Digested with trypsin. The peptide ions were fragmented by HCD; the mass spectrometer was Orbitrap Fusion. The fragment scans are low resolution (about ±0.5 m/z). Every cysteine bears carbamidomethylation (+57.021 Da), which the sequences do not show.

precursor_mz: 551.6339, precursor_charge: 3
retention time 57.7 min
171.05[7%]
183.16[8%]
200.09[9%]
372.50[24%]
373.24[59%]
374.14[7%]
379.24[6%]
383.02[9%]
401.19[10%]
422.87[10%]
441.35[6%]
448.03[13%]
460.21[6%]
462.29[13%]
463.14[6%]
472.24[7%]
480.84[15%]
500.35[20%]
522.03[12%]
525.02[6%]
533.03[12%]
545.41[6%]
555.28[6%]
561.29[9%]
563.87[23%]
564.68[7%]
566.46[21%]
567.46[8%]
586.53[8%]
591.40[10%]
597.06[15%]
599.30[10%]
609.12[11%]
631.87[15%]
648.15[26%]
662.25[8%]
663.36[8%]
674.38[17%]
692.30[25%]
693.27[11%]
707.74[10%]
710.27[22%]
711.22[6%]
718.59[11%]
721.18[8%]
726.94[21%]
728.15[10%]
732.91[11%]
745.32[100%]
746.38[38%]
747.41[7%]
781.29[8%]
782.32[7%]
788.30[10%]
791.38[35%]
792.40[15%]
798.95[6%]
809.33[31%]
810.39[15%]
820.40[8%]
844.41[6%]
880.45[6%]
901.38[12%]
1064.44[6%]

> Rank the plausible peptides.
1. GVHLDSTVVPSTDVVK (99%)

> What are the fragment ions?
373.24 y(7)++; 422.87 y(8)++; 460.21 y(4); 472.24 y(9)++; 522.03 b(5); 561.29 y(5); 566.46 y(11)++; 597.06 b(12)++; 609.12 b(6); 648.15 y(6); 692.30 b(7)-H2O; 693.27 b(7)-H2O iso1; 710.27 b(7); 711.22 b(7) iso1; 745.32 y(7); 746.38 y(7) iso1; 791.38 b(8)-H2O; 792.40 b(8)-H2O iso1; 809.33 b(8); 810.39 b(8) iso1; 844.41 y(8)

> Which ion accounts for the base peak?
The peak at m/z 745.32 is y(7): the last 7 residues (PSTDVVK), charge 1+.

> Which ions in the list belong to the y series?
y4, y5, y6, y7, y8, y9 and y11.

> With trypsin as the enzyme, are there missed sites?
Zero.

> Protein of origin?
5-methylthioadenosine/S-adenosylhomocysteine deaminase (mtaD, D6GSF6), residues 319 to 334.